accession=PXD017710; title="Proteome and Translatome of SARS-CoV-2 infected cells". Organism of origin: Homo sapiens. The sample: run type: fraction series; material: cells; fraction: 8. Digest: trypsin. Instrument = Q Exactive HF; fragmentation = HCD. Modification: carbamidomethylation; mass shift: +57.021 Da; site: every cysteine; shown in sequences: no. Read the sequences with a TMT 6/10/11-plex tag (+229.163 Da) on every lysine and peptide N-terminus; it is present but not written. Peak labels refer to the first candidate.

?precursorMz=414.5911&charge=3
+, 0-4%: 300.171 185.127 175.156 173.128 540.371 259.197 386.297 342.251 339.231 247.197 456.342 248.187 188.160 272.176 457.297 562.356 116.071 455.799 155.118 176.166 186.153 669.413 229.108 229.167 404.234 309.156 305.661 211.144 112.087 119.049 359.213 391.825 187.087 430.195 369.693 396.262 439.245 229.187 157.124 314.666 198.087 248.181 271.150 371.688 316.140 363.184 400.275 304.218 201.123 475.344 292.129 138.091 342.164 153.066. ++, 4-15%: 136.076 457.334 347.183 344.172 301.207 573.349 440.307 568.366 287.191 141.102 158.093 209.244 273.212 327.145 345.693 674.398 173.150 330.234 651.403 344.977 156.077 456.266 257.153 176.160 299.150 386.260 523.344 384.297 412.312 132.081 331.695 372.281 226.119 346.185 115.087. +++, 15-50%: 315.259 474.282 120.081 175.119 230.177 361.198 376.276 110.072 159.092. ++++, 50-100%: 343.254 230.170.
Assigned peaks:
y_1	175.119
y_2	361.198
y_3	474.282
y_4	573.349
y_5	674.398
b_1	343.254
b_2	440.307
b_3	568.366
b_4	669.413
y_1-NH3	158.093
y_2-NH3	344.172
b_4-H2O	651.403
a_1	315.259
a_2	412.312
a_3	540.371
Imm-R-NH3	112.087
Imm-W	159.092
whole tag	230.170
Suggested sequence: IPQTVLWR, near certain, 99%
Modifications: only the fixed ones | Precursor mass error: +1.6 ppm | Neutral mass: 1240.751 Da | Order not fixed by the main ion series: none